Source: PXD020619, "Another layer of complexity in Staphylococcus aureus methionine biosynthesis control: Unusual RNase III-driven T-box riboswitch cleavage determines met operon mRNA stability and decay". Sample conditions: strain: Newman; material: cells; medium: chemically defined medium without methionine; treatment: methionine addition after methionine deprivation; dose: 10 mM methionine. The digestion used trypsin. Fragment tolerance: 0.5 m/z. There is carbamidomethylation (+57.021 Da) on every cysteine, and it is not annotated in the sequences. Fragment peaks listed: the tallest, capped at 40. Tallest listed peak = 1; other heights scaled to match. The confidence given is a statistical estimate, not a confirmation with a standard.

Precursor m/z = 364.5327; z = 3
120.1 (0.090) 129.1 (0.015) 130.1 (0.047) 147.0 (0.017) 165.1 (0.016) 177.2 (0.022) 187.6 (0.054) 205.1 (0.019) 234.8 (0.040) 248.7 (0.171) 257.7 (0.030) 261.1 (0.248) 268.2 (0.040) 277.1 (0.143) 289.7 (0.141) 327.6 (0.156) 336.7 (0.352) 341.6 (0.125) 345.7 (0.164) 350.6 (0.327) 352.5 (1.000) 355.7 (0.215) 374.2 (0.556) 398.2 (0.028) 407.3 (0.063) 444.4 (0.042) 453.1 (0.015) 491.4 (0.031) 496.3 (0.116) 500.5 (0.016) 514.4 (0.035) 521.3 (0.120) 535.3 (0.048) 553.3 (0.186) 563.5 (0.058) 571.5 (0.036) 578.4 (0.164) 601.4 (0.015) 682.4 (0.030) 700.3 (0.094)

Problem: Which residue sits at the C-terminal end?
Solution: The residue is lysine (K).

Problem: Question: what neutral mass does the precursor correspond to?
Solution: Evaluating 3 × (m/z − 1.00728) gives 1090.576 Da.

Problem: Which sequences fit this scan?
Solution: ERVEGFLNK, probability 0.99

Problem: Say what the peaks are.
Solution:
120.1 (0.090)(imm. F) 129.1 (0.015)(none) 130.1 (0.047)(y1-NH3) 147.0 (0.017)(none) 165.1 (0.016)(none) 177.2 (0.022)(none) 187.6 (0.054)(y3²⁺) 205.1 (0.019)(none) 234.8 (0.040)(none) 248.7 (0.171)(b4-H2O²⁺) 257.7 (0.030)(b4²⁺) 261.1 (0.248)(y2) 268.2 (0.040)(b2-H2O) 277.1 (0.143)(b5-H2O²⁺) 289.7 (0.141)(y5²⁺) 327.6 (0.156)(none) 336.7 (0.352)(none) 341.6 (0.125)(none) 345.7 (0.164)(none) 350.6 (0.327)(b6-H2O²⁺) 352.5 (1.000)(none) 355.7 (0.215)(none) 374.2 (0.556)(y3) 398.2 (0.028)(none) 407.3 (0.063)(b7-H2O²⁺) 444.4 (0.042)(none) 453.1 (0.015)(none) 491.4 (0.031)(none) 496.3 (0.116)(b4-H2O) 500.5 (0.016)(none) 514.4 (0.035)(b4) 521.3 (0.120)(y4) 535.3 (0.048)(none) 553.3 (0.186)(b5-H2O) 563.5 (0.058)(none) 571.5 (0.036)(b5) 578.4 (0.164)(y5) 601.4 (0.015)(none) 682.4 (0.030)(none) 700.3 (0.094)(b6-H2O)

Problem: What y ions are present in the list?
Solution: y2, y3, y4 and y5.

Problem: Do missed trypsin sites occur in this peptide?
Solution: Total missed: 1 (after R2).